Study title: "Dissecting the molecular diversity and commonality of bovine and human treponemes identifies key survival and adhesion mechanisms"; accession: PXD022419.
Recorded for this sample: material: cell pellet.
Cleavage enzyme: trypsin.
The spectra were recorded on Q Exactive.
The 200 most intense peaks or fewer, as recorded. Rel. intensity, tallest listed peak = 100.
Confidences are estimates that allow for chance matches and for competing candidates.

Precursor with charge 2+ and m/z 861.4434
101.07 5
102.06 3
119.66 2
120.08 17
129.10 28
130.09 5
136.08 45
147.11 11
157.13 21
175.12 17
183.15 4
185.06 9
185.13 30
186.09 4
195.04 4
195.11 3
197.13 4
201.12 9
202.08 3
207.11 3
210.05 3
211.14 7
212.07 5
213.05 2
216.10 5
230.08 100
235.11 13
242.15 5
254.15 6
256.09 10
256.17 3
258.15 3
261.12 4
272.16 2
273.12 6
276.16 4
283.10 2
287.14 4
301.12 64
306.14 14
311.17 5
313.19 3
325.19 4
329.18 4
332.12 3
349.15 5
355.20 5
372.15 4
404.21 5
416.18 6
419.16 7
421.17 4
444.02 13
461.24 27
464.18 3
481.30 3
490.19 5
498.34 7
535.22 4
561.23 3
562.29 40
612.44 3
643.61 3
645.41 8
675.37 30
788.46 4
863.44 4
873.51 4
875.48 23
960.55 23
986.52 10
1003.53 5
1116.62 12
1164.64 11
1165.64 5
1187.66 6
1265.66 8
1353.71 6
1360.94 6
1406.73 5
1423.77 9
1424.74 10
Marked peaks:
147.11 y1+ +K
276.16 y2+ +E
404.21 y4+ +GA
461.24 y5+ +G
562.29 y6+ +T
675.37 y7+ +L
788.46 y8+ +I
875.48 y9+ +S
1003.53 y10+ +Q
1116.62 y11+ +L
1187.66 y12+ +A
230.08 b2+ +DN
301.12 b3+ +A
464.18 b4+ +Y
535.22 b5+ +A
129.10 y1-H2O+
130.09 y1-NH3+
258.15 y2-H2O+
329.18 y3-H2O+
986.52 y10-NH3+
212.07 b2-H2O+
213.05 b2-NH3+
283.10 b3-H2O+
202.08 a2+
273.12 a3+
186.09 internal NA
201.12 internal SI
207.11 internal AY-CO
216.10 internal QS
235.11 internal AY
242.15 internal LQ
254.15 internal LTG-H2O
256.17 internal AAL
272.16 internal LTG
287.14 internal TGGA
306.14 internal AYA
313.19 internal ALQ
349.15 internal NAY
101.07 imm. Q
102.06 imm. E
136.08 imm. Y
Putative peptide: DNAYAALQSILTGGAEK
ID confidence: 99%
Chemical formula: C74H120N20O27; Precursor error: +5.3 ppm; Observed mass: 1720.872 Da; Order taken from the database: D1-N2, G14-A15
Another precursor seems to contribute: LAIASTGFSEVFPIIR, 2+, precursor 860.99. Ions: y1+ 175.12, b2+ 185.13, y4+ 498.34, y5+ 645.41, y10+ 1164.64, y13+ 1423.77